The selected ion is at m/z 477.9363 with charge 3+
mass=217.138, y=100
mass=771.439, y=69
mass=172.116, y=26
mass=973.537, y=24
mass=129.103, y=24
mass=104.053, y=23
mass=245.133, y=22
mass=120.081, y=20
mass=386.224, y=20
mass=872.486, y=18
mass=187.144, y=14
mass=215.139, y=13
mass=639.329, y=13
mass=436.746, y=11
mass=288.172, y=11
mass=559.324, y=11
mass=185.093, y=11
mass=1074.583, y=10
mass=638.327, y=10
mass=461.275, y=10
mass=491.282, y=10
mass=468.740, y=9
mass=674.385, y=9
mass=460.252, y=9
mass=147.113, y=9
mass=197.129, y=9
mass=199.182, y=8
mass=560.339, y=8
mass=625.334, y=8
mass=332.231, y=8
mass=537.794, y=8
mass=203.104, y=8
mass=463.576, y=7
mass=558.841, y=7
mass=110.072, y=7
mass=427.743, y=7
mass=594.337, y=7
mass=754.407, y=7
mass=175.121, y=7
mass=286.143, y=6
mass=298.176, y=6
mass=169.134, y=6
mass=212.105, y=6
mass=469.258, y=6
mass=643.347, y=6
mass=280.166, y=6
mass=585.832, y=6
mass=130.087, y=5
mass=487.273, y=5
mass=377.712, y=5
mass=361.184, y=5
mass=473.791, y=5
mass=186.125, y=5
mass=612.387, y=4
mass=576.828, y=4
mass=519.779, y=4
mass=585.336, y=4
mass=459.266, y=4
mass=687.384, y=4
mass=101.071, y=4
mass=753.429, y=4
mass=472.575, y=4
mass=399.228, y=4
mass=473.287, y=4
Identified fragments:
a2+: 217.14
y7+: 771.44
y9+: 973.54
y1-H2O+: 129.10
imm(M): 104.05
b2+: 245.13
y7++: 386.22
y8+: 872.49
internal-LT-CO: 187.14
internal-LT: 215.14
y8++: 436.75
internal-TT-H2O: 185.09
y10+: 1074.58
y4+: 461.28
y6+: 674.39
y1+: 147.11
internal-LT-H2O: 197.13
y5+: 560.34
internal-PNVEGK: 625.33
y3+: 332.23
y10++: 537.79
internal-TT: 203.10
y8-H2O++: 427.74
y11++: 594.34
y7-NH3+: 754.41
internal-VEG: 286.14
internal-PN: 212.11
b12++: 643.35
y11-H2O++ isotope: 585.83
y1-NH3+: 130.09
y9++: 487.27
y7-NH3++: 377.71
internal-GK: 186.13
y11-H2O++: 585.34
b4+: 459.27
y7-H2O+: 753.43
Assignment: MILTTTPNVEGKK (99%)
Modifications: none
Elemental formula: C62H110N16O20S
Calculated monoisotopic mass: 1430.7803 Da
Share of listed intensity explained: 70%
Measured neutral mass: 1430.787 Da
Residues the ladder does not order: M1-I2, G11-K12

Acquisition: This one is from Desulfofundulus sp. TPOSR. Conditions of this sample: strain: TPOSR (DSM 110707); genome: GCF_011393055.1; material: cells; treatment: lactate (20 mM) as electron donor; time: mid-exponential phase. Peptides were produced with trypsin as the protease. Measured on Orbitrap Exploris 480 (HCD).